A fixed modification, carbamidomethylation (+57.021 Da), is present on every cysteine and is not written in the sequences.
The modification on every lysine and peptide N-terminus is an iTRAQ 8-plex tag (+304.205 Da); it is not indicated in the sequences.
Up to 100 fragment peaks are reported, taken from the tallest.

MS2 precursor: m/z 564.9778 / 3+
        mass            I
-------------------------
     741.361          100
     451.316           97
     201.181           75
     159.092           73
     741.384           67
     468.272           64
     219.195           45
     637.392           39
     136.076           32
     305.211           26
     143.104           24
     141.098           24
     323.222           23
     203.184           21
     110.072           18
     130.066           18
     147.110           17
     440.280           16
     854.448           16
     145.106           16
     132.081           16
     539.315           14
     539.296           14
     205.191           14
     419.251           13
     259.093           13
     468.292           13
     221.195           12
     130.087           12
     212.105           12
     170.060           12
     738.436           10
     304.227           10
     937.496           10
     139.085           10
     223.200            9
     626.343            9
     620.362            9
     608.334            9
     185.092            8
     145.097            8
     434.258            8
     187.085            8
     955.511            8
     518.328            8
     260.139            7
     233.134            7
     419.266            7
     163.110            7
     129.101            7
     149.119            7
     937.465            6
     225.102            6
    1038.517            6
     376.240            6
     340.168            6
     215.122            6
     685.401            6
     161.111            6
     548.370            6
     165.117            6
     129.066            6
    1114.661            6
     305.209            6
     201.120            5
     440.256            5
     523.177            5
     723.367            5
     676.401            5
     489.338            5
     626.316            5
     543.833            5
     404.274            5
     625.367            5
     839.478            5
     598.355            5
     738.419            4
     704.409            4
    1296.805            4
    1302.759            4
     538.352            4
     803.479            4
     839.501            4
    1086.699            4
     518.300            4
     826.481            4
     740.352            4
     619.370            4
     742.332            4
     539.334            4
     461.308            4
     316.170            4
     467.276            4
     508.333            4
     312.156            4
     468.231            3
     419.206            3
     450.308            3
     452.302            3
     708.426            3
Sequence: YASDITTWK
Confidence: firm
Elemental formula: C64[13C]14H121N17[15N]2O22
Precursor error: -13.5 ppm
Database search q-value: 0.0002
Measured neutral mass: 1691.912 Da
Order not shown by the fragments: none
Annotated peaks: 451.32 (y1+), 637.39 (y2+), 738.44 (y3+), 839.50 (y4+), 468.27 (b1+), 539.32 (b2+), 626.34 (b3+), 741.36 (b4+), 854.45 (b5+), 955.51 (b6+), 620.36 (y2-NH3+), 608.33 (b3-H2O+), 723.37 (b4-H2O+), 937.50 (b6-H2O+), 1038.52 (b7-H2O+), 440.28 (a1+), 598.36 (a3+), 136.08 (imm. Y), 159.09 (imm. W), 305.21 (whole tag)

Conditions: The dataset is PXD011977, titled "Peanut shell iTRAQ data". This one is from Arachis hypogaea. Cleaved with trypsin. The measurements were made on TripleTOF 5600.